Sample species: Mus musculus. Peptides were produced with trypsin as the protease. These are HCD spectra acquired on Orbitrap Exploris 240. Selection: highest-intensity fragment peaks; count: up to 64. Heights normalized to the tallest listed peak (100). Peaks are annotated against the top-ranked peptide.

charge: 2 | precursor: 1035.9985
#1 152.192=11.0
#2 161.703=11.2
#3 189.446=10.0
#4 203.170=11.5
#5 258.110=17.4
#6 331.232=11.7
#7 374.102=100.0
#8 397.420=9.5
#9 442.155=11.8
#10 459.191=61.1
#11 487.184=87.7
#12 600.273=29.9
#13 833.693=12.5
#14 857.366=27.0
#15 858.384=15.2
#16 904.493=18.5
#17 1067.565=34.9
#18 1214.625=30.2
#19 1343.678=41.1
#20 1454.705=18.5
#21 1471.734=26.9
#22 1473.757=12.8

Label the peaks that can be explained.
- 331.23: y3
- 904.49: y8
- 1067.57: y9
- 1214.63: y10
- 1343.68: y11
- 1471.73: y12
- 374.10: b3
- 487.18: b4
- 600.27: b5
- 857.37: b7
- 1454.71: y12-NH3
- 459.19: a4
- 258.11: internal QE

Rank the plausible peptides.
1) (-17.03)-QM(+15.99)DLLQEFYETTLEALK, probability 0.99